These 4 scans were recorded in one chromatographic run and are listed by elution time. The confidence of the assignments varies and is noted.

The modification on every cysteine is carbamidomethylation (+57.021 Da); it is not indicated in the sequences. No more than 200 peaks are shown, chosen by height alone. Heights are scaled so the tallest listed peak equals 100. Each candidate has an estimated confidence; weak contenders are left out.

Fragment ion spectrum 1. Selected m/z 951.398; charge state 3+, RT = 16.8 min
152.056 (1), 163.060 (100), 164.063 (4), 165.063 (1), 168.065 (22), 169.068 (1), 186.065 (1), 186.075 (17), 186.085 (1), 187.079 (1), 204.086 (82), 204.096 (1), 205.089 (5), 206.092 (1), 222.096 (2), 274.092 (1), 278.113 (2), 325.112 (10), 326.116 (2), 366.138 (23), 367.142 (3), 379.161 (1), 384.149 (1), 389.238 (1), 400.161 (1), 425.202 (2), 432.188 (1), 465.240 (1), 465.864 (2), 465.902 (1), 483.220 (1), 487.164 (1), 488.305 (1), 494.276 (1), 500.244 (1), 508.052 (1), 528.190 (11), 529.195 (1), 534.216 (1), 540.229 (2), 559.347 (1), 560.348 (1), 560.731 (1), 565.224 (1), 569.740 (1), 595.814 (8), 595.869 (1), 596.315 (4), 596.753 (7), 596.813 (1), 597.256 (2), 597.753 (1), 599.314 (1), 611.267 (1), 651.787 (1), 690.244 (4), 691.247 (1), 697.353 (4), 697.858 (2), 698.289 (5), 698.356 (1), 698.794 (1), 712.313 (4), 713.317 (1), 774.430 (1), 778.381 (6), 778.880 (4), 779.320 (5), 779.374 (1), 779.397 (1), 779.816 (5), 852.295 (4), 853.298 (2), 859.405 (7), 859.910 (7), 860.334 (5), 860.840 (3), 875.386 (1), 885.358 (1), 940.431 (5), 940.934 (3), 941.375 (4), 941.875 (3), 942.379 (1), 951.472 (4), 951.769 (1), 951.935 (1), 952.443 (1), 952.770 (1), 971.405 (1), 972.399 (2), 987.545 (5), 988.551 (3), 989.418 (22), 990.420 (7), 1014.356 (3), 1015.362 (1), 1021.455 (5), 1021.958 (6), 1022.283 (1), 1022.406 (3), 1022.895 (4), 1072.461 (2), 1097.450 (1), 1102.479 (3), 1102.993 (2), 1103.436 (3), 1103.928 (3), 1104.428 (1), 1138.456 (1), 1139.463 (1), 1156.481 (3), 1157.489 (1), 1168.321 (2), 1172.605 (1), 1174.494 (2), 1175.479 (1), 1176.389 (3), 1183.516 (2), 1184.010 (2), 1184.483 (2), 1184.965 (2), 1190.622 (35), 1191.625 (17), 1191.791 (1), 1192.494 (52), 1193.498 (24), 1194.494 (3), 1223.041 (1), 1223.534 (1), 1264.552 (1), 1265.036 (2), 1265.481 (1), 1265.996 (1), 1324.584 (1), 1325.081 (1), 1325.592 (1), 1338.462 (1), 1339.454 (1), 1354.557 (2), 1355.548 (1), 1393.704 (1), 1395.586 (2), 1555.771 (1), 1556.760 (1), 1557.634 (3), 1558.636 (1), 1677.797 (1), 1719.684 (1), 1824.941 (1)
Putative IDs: no reliable match

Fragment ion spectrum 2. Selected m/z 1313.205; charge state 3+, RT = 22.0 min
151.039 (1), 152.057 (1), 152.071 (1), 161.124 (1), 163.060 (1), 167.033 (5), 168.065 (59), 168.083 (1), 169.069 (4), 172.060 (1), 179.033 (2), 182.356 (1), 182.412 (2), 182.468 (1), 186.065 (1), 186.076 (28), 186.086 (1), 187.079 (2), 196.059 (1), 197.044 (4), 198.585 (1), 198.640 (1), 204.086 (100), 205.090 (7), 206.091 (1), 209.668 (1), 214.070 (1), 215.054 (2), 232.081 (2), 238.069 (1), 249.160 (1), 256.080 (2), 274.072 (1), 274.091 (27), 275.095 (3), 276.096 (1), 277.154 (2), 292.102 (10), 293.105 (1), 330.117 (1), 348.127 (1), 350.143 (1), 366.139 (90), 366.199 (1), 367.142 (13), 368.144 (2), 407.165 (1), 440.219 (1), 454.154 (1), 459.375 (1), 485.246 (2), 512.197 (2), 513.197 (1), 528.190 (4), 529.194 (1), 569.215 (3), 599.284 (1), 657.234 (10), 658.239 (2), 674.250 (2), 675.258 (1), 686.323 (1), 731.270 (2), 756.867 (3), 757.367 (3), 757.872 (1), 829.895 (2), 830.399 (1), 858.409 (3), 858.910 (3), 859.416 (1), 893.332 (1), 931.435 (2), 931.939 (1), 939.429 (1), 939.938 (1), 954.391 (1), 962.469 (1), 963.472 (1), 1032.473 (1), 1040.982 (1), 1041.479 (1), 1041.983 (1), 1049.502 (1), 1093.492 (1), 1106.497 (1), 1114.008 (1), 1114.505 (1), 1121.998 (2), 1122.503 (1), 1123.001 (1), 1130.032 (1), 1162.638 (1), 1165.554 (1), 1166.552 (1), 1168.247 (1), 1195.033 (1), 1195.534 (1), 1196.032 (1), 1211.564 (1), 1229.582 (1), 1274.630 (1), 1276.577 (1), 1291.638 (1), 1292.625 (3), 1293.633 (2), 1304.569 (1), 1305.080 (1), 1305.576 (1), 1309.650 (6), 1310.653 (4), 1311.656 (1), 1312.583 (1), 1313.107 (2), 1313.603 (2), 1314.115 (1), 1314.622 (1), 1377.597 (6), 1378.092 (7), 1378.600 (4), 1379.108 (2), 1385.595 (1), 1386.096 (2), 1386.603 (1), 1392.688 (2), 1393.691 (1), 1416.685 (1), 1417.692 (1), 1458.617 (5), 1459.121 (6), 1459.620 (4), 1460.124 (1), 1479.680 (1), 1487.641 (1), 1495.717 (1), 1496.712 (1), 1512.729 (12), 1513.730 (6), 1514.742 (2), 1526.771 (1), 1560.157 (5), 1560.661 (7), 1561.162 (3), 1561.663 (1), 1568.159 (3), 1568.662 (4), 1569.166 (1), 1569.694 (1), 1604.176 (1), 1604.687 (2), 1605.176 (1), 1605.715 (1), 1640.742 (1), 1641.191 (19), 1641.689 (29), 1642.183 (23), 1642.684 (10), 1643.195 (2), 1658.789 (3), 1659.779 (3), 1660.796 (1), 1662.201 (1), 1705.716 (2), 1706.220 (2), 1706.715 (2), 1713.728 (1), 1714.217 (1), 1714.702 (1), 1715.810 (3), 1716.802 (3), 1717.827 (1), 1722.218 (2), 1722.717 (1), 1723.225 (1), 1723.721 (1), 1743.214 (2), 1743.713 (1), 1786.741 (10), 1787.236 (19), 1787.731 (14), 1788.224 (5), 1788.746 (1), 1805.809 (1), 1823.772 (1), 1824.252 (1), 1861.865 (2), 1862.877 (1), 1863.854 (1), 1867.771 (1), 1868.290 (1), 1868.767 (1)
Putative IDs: {"YLYLASN(+2627.95)HSNK": "highly likely"}
Formula: C160H253N23O90
What each peak is:
  485.246 y4+
  277.154 b2+
  168.065 HexNAc-2H2O
  186.076 HexNAc-H2O
  204.086 HexNAc
  274.091 NeuAc-H2O
  292.102 NeuAc
  366.139 HexHexNAc
  512.197 HexHexNAcFuc
  528.190 Hex2HexNAc
  657.234 HexHexNAcNeuAc
  756.867 Y1++
  829.895 Y1+Fuc++
  858.409 Y2++
  931.435 Y2+Fuc++
  939.429 Y3++
  1309.650 Y0+
  1512.729 Y1+
  1658.789 Y1+Fuc+
  1715.810 Y2+
  1861.865 Y2+Fuc+
  169.069 HexNAc-2H2O M+1
  187.079 HexNAc-H2O M+1
  205.090 HexNAc M+1
  206.091 HexNAc M+2
  275.095 NeuAc-H2O M+1
  276.096 NeuAc-H2O M+2
  293.105 NeuAc M+1
  367.142 HexHexNAc M+1
  368.144 HexHexNAc M+2
  513.197 HexHexNAcFuc M+1
  529.194 Hex2HexNAc M+1
  658.239 HexHexNAcNeuAc M+1
  757.367 Y1++ M+1
  757.872 Y1++ M+2
  830.399 Y1+Fuc++ M+1
  858.910 Y2++ M+1
  859.416 Y2++ M+2
  931.939 Y2+Fuc++ M+1
  939.938 Y3++ M+1
  1310.653 Y0+ M+1
  1311.656 Y0+ M+2
  1513.730 Y1+ M+1
  1514.742 Y1+ M+2
  1659.779 Y1+Fuc+ M+1
  1660.796 Y1+Fuc+ M+2
  1716.802 Y2+ M+1
  1862.877 Y2+Fuc+ M+1

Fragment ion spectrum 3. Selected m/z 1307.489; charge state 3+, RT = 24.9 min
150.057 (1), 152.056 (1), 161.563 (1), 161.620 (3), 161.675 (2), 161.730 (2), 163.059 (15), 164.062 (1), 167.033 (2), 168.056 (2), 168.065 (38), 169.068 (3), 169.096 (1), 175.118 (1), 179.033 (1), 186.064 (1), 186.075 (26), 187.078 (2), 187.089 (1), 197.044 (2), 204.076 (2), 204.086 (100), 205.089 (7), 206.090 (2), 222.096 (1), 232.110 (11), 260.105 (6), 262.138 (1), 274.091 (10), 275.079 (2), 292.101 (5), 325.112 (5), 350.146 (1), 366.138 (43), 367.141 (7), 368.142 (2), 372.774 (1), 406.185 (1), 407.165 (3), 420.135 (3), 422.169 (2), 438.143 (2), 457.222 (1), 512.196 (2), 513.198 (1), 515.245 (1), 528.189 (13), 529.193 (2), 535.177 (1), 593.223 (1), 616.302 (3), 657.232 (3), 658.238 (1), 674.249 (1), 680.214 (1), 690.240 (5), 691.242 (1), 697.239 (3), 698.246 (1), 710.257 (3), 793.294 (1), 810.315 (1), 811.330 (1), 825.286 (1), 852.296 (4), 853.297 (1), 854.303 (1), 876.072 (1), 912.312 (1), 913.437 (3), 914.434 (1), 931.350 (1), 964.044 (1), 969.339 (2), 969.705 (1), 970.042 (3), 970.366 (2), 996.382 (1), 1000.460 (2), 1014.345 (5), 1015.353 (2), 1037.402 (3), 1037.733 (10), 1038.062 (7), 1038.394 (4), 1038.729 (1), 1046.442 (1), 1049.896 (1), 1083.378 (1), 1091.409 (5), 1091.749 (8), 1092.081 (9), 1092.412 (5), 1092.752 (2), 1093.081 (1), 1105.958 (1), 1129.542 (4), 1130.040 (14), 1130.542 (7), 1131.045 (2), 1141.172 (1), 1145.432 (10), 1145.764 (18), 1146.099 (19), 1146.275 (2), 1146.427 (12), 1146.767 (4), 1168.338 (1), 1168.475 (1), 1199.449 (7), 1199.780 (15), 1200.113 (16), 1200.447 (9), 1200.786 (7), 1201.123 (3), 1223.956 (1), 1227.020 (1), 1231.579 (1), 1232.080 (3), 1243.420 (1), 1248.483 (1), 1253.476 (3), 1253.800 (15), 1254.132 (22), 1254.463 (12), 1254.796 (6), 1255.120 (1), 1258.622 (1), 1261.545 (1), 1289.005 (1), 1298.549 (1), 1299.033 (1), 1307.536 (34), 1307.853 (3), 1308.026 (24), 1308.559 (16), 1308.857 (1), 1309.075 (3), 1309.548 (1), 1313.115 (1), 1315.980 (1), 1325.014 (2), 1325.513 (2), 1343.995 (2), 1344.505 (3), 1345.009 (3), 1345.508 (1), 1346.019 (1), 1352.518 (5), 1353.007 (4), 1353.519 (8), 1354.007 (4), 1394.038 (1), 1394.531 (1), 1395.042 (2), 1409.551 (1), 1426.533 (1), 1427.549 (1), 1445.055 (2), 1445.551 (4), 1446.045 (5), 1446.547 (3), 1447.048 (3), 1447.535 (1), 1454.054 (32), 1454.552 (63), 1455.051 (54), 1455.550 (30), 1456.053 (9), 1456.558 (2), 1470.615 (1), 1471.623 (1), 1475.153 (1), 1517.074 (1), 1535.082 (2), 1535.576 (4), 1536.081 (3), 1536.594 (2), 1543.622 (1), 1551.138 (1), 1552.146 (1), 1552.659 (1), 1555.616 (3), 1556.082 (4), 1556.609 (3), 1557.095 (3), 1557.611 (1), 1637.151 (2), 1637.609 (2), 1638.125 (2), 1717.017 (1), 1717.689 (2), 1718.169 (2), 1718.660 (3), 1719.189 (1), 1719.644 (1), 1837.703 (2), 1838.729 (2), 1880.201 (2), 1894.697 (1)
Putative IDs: {"CVCNYLGTVQEHCNGSDCQCDK plus an N-glycan near 1216 Da; its composition is open": "highly likely"}
What each peak is:
  422.169 y3+
  710.257 y5+
  969.339 y8+
  1083.378 y9+
  1894.697 y16+
  260.105 b2+
  420.135 b3+
  697.239 b5+
  680.214 b5-NH3+
  1717.689 b14-H2O+
  232.110 a2+
  168.065 HexNAc-2H2O
  186.075 HexNAc-H2O
  204.086 HexNAc
  366.138 HexHexNAc
  528.189 Hex2HexNAc
  969.705 Y1+++
  1037.402 Y2+++
  1091.409 Y3+++
  1145.432 Y4+++
  1199.449 Y5+++
  1352.518 Y0++
  1454.054 Y1++
  275.079 int CN
  438.143 int CNY
  169.068 HexNAc-2H2O M+1
  187.078 HexNAc-H2O M+1
  205.089 HexNAc M+1
  206.090 HexNAc M+2
  367.141 HexHexNAc M+1
  368.142 HexHexNAc M+2
  529.193 Hex2HexNAc M+1
  698.246 b5+ M+1
  970.042 Y1+++ M+1
  1037.733 Y2+++ M+1
  1038.062 Y2+++ M+2
  1038.394 Y2+++ M+3
  1091.749 Y3+++ M+1
  1092.081 Y3+++ M+2
  1092.412 Y3+++ M+3
  1145.764 Y4+++ M+1
  1146.099 Y4+++ M+2
  1146.427 Y4+++ M+3
  1199.780 Y5+++ M+1
  1200.113 Y5+++ M+2
  1200.447 Y5+++ M+3
  1454.552 Y1++ M+1
  1455.051 Y1++ M+2
  1455.550 Y1++ M+3

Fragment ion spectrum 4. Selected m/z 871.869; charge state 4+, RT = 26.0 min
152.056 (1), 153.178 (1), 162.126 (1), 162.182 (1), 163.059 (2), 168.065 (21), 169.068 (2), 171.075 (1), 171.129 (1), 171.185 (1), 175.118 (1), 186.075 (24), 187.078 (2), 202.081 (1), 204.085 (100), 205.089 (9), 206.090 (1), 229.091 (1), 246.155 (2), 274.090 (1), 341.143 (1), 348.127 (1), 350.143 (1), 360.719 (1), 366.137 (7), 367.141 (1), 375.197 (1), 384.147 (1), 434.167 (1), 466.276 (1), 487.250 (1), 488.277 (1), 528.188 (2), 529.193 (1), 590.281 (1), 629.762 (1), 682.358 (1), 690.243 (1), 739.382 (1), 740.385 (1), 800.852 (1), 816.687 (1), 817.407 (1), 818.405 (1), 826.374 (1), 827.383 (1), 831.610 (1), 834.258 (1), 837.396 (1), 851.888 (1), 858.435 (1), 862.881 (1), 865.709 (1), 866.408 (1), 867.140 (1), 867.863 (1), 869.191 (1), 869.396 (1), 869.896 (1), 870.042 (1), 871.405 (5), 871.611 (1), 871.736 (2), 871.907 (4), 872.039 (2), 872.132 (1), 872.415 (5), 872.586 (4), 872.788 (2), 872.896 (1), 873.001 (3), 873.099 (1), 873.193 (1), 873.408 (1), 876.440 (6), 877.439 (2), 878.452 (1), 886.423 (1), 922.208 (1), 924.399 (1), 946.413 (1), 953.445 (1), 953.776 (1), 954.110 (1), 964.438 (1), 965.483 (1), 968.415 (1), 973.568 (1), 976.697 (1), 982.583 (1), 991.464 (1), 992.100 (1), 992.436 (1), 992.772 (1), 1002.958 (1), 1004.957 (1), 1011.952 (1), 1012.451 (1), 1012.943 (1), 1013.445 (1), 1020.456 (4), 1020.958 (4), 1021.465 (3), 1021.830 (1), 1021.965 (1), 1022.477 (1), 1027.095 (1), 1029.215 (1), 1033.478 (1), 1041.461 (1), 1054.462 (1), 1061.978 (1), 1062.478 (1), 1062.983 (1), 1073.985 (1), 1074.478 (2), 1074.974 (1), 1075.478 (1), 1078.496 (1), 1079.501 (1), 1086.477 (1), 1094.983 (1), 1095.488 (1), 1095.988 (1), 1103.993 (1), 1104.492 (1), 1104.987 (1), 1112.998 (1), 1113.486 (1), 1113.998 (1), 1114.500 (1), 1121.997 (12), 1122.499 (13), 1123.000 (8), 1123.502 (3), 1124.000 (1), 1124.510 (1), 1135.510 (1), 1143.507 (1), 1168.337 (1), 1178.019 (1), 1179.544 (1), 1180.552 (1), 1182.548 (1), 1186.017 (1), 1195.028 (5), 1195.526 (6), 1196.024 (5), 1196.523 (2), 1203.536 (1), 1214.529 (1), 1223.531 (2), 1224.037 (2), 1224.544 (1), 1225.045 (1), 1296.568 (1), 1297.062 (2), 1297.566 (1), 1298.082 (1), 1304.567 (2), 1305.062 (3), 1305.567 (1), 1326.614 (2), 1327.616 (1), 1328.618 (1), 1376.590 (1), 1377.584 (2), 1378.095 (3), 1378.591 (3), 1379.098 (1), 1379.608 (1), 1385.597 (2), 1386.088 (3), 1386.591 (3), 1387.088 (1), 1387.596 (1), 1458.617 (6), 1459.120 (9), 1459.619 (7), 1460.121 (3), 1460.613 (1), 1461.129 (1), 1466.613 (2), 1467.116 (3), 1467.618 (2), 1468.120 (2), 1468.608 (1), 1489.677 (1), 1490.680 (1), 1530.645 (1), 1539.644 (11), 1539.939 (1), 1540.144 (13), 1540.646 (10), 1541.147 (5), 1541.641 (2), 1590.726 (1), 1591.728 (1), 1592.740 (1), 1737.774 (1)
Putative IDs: {"N(+1444.53)STFTYFTSDHGGHLEAR": "highly likely"}
Formula: C145H218N30O69
What each peak is:
  246.155 y2+
  876.440 y8+
  1078.496 y10+
  1179.544 y11+
  1326.614 y12+
  1489.677 y13+
  1590.726 y14+
  168.065 HexNAc-2H2O
  186.075 HexNAc-H2O
  204.085 HexNAc
  366.137 HexHexNAc
  528.188 Hex2HexNAc
  1020.456 Y0++
  1121.997 Y1++
  1195.028 Y1+Fuc++
  1223.531 Y2++
  1296.568 Y2+Fuc++
  1304.567 Y3++
  1385.597 Y4++
  1466.613 Y5++
  169.068 HexNAc-2H2O M+1
  187.078 HexNAc-H2O M+1
  205.089 HexNAc M+1
  206.090 HexNAc M+2
  367.141 HexHexNAc M+1
  529.193 Hex2HexNAc M+1
  877.439 y8+ M+1
  1020.958 Y0++ M+1
  1021.465 Y0++ M+2
  1021.965 Y0++ M+3
  1079.501 y10+ M+1
  1122.499 Y1++ M+1
  1123.000 Y1++ M+2
  1123.502 Y1++ M+3
  1180.552 y11+ M+1
  1195.526 Y1+Fuc++ M+1
  1196.024 Y1+Fuc++ M+2
  1196.523 Y1+Fuc++ M+3
  1224.037 Y2++ M+1
  1224.544 Y2++ M+2
  1225.045 Y2++ M+3
  1297.062 Y2+Fuc++ M+1
  1297.566 Y2+Fuc++ M+2
  1305.062 Y3++ M+1
  1305.567 Y3++ M+2
  1327.616 y12+ M+1
  1328.618 y12+ M+2
  1386.088 Y4++ M+1
  1386.591 Y4++ M+2
  1387.088 Y4++ M+3
  1467.116 Y5++ M+1
  1467.618 Y5++ M+2
  1468.120 Y5++ M+3
  1490.680 y13+ M+1
  1591.728 y14+ M+1
  1592.740 y14+ M+2

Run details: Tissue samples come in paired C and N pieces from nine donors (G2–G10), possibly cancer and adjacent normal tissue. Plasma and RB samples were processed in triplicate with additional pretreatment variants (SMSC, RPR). The digest was prepared with trypsin. For these spectra the fragmentation method was HCD.